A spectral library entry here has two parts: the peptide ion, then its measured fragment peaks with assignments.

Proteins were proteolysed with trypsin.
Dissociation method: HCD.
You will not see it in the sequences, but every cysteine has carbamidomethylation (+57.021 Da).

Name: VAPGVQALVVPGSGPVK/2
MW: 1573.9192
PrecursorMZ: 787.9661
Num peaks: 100
110.072 9
113.736 1
127.087 3 int PG-CO
129.102 11 y1-H2O
130.086 4 y1-NH3
136.076 15
143.118 4 a2
147.113 9 y1
155.081 28 int PG
169.133 1 int VP-CO
171.112 4 b2
172.108 5 int QA-CO
173.092 1
175.119 6
185.092 1
197.129 1 int VP
200.104 4 int QA
201.087 5
226.119 4 int APG
226.155 14
228.135 6 int VQ
246.182 3 y2
254.150 28 int PGV
268.129 3
271.176 6
284.197 1 int ALV
285.156 1 int GVQ
297.192 5 a4
299.139 1
299.173 3 int VQA
313.188 5 int QAL
325.188 8 b4
337.151 4
343.237 4 y3
353.219 3 int VVPG
354.216 4
356.195 1 int GVQA
364.151 7
364.197 2
367.235 4
381.211 1
382.162 1
382.209 30 int PGVQ
395.231 3
396.262 3 a5
400.254 6 y4
408.225 5
412.256 4 int VQAL
424.256 5 b5
425.252 6
435.229 1
436.219 5
450.230 2
453.245 22 int PGVQA
467.264 1
487.287 4 y5
495.256 3 int PGSGPV
511.322 2
513.268 2
538.335 7
544.310 4 y6
549.305 1
552.319 4 b6
566.330 22 int PGVQAL
617.845 8
623.352 8 b7
628.337 7
637.396 3
641.271 2
641.361 100 y7
665.398 18
666.410 7
694.400 3 y15-NH3(2+)
702.914 48 y15(2+)
719.424 1
722.422 3 y8-H2O
736.445 4 b8
738.435 2 y16(2+)
740.430 42 y8
746.311 1
764.469 11
778.974 3
779.916 3
791.406 3
835.508 2 b9
839.498 41 y9
874.373 1
944.543 3
952.582 34 y10
1023.620 34 y11
1025.640 5
1026.510 3
1134.654 10 y12-NH3
1137.637 2
1151.680 20 y12
1234.678 6
1250.752 1 y13
1251.708 1
1307.778 5 y14
1404.824 3 y15
Match confidence: 0.99

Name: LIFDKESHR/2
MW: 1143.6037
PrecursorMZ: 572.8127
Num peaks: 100
84.045 12 E-H2O immonium
84.081 21 K-NH3 immonium
86.092 3
86.097 100 L/I immonium
87.056 3
97.259 4
101.071 9
102.056 8 E immonium
110.072 35 H immonium
112.088 8 R-NH3 immonium
115.087 2
120.081 24 F immonium
127.087 2
129.066 2
129.102 49
129.112 2 R immonium
130.066 2
130.086 9
136.076 8
143.118 3
147.077 2
147.113 17
155.082 3
157.098 3
158.093 3 y1-NH3
175.119 47 y1
185.129 7
187.072 3
187.144 3
199.180 81 a2
204.134 2
210.026 8
214.119 2
215.140 5
225.100 2 int SH
226.083 5
226.120 7
226.156 2
227.175 30 b2
233.164 5
237.124 6
240.136 3
244.130 3 int DK
244.166 16
257.138 11
260.197 8
272.135 13
278.931 6
278.957 8
285.134 13
304.971 12
305.980 7
312.179 6 y2
314.172 5
321.974 13
322.982 10
328.678 14 y5(2+)
355.199 3
365.886 6
371.203 3
376.186 3 int IFD
386.191 10 y6(2+)
395.956 18
396.964 3
399.208 16 y3
437.971 9
438.974 18
443.740 6
450.721 8 y7-H2O(2+)
457.227 2
459.725 48 y7(2+)
459.784 2
465.748 2
500.711 6
515.285 12
516.268 17 y8(2+)
517.311 5
523.267 7
523.765 7
528.253 20 y4
555.327 11
563.797 2 parent-H2O(2+)
564.290 3 parent-NH3(2+)
564.790 5
584.322 6
585.360 2
589.305 2
597.272 2
639.324 2 y5-NH3
656.349 31 y5
688.383 8
699.344 9
754.362 3
761.379 3
771.372 31 y6
862.424 17
901.420 6 y7-NH3
918.440 70 y7
1009.496 11
1031.520 6 y8
Match confidence: 0.90

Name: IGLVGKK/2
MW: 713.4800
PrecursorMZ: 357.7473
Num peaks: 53
60.004 2
60.007 2
69.071 3
70.066 9
72.081 9 V immonium
73.048 8
84.045 2
84.081 12 K-NH3 immonium
86.097 100 L/I immonium
91.058 9
93.055 2
97.261 2
110.072 1
112.087 2
113.097 2
120.081 3
129.102 14 y1-H2O
130.086 3 y1-NH3
131.118 2
136.076 3
143.082 2
143.118 4 a2
147.113 6 y1
165.004 2
171.113 8 b2
173.128 2
175.119 5
183.149 1
185.165 3 int LV-CO
186.124 12 int GK
199.181 2
204.135 1
205.916 2
213.160 1 int LV
244.166 2
270.182 1 int GLV
272.695 1 y5(2+)
275.208 2 y2
284.196 2 b3
285.010 2
285.190 2 int VGK
286.011 2
287.007 11
301.205 1 y6(2+)
327.203 1 int GLVG
332.229 8 y3
352.809 2
431.298 7 y4
474.303 3
503.292 2
515.331 1
544.380 4 y5
601.403 23 y6
Match confidence: 0.99

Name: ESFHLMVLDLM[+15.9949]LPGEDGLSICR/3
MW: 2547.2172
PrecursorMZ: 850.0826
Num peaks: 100
175.119 9 y1
191.118 2
199.180 3
201.123 2 int LS
209.128 5
215.139 2
228.134 5
229.119 3 int LD
233.131 6 int LM[+15.9949]-CO
235.144 3
240.098 5
243.133 2
246.127 2 int IC-CO
250.103 5
258.108 5
261.126 3 int LM[+15.9949]
274.122 13 int IC
284.124 5 int PGE
290.148 2
328.189 2 int VLD
335.150 2 y2
346.177 2
392.148 2
399.151 7 int PGED
417.210 2
437.183 12
448.237 3 y3
501.208 2 b4
535.267 12 y4
536.263 5
536.762 8 b9(2+)
552.260 26 y10(2+)
563.305 2
593.298 2 b10(2+)
607.293 7
608.799 3 y11(2+)
614.290 10 b5
635.317 3
649.247 2
650.337 8
661.363 2
692.384 5
700.370 2
705.370 23 y6
713.416 2
720.366 8
727.324 2 b6-H2O
735.910 2
737.368 16
745.334 9 b6
779.367 8
802.406 2
805.379 2
808.402 23
816.409 2 a7
820.400 14 y7
822.406 3
826.401 9 b7-H2O
828.505 5
833.419 2
835.401 5
844.398 18 b7
844.927 2
845.415 7
845.539 4
845.737 3
845.946 3
846.714 5
878.438 8
879.441 16
888.456 2
888.956 5
945.480 6
949.442 8 y8
957.481 9 b8
980.487 19
982.483 3
988.475 5
1006.463 21 y9
1051.522 14
1052.541 2
1054.503 7 b9-H2O
1056.494 3
1072.515 34 b9
1085.497 2 y10-H2O
1086.499 3 y10-NH3
1103.514 100 y10
1103.759 3
1182.569 6
1185.598 17 b10
1216.594 7 y11
1268.640 3 b11-CH4SO
1269.627 6
1311.605 4
1314.625 2 b11-H2O
1332.642 11 b11
1368.615 2
1369.621 5
1445.720 3 b12
1446.704 2
Match confidence: 0.99